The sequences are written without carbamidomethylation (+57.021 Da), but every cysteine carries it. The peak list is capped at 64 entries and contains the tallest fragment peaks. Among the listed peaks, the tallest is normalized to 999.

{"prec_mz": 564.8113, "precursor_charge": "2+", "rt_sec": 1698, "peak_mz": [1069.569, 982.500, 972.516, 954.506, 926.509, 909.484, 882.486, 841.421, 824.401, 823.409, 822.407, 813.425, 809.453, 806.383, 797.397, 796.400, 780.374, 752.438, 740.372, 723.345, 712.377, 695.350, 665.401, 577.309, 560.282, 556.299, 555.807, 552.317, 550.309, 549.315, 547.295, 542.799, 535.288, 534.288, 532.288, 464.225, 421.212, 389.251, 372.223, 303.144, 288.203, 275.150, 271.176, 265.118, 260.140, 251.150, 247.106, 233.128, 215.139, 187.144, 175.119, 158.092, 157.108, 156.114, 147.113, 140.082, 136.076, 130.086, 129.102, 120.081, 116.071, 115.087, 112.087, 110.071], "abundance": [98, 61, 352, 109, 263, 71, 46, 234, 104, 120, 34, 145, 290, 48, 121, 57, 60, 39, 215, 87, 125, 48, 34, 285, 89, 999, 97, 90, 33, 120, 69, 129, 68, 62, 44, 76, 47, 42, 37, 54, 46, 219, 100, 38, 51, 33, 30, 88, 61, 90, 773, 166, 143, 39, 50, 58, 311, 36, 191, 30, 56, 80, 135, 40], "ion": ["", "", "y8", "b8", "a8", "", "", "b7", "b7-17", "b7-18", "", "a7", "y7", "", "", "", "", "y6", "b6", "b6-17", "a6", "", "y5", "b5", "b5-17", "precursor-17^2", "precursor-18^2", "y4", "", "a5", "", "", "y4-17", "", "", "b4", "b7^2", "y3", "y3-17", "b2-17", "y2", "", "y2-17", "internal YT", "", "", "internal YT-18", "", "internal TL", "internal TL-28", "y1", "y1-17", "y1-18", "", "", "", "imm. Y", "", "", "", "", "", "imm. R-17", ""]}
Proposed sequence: RYGSIYTLR
How sure: firm, 99%
Modified residues: none
Monoisotopic mass: 1127.6087 Da
Precursor mass error: -0.6 ppm
Intensity explained: 75%
Stretches of unproven order: none

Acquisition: Recorded for this sample: run type: standard. The data were collected using HCD fragmentation. These are synthetic peptides, not a digest.